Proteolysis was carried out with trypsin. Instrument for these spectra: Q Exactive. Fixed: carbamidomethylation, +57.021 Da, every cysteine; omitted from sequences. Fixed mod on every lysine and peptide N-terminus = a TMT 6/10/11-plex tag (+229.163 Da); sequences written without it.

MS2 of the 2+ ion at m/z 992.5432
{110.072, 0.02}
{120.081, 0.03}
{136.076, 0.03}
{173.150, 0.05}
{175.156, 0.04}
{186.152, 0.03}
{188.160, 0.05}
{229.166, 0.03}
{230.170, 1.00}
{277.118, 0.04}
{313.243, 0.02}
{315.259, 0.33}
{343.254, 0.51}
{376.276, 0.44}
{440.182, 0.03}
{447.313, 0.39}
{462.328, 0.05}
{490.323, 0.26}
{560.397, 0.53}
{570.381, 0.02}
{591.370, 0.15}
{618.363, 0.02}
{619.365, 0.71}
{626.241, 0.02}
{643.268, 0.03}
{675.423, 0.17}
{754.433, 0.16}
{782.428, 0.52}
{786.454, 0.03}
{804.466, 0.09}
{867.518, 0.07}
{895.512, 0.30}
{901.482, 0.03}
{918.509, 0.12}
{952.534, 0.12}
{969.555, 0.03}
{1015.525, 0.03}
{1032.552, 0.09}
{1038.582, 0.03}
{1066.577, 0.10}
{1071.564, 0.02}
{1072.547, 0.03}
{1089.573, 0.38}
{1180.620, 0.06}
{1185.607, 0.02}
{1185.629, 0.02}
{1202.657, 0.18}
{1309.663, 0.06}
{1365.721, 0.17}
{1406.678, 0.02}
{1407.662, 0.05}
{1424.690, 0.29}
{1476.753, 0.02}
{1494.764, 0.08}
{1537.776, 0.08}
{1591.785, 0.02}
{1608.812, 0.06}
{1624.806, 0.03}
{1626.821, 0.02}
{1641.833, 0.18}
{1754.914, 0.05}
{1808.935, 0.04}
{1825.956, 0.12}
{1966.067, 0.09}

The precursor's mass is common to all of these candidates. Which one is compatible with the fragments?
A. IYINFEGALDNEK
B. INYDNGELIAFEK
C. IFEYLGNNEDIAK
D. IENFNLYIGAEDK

IFEYLGNNEDIAK, candidate C. The matched b and y ions number 8 for A, 4 for B, 24 for C and 4 for D.

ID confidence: 0.99
Peak annotations: 230.170 = whole tag | 619.365 = b3 | 560.397 = y3 | 782.428 = b4 | 343.254 = b1 | 376.276 = y1 | 447.313 = y2 | 1089.573 = y8 | 315.259 = a1 | 895.512 = b5 | 1424.690 = b10 | 490.323 = b2 | 1641.833 = y12 | 1202.657 = y9 | 675.423 = y4 | 1365.721 = y10 | 754.433 = a4 | 591.370 = a3 | 952.534 = b6 | 918.509 = y6 | 1066.577 = b7 | 804.466 = y5 | 1032.552 = y7 | 1494.764 = y11 | 1537.776 = b11 | 867.518 = a5 | 1309.663 = b9 | 1608.812 = b12 | 1180.620 = b8 | 462.328 = a2 | 1407.662 = b10-NH3 | 277.118 = int FE | 1072.547 = y8-NH3 | 440.182 = int FEY | 1624.806 = y12-NH3 | 1038.582 = a7 | 786.454 = y5-H2O | 120.081 = imm. F | 136.076 = imm. Y | 1015.525 = y7-NH3 | 901.482 = y6-NH3 | 1071.564 = y8-H2O | 1476.753 = y11-H2O | 1406.678 = b10-H2O | 1185.629 = y9-NH3 | 1591.785 = b12-NH3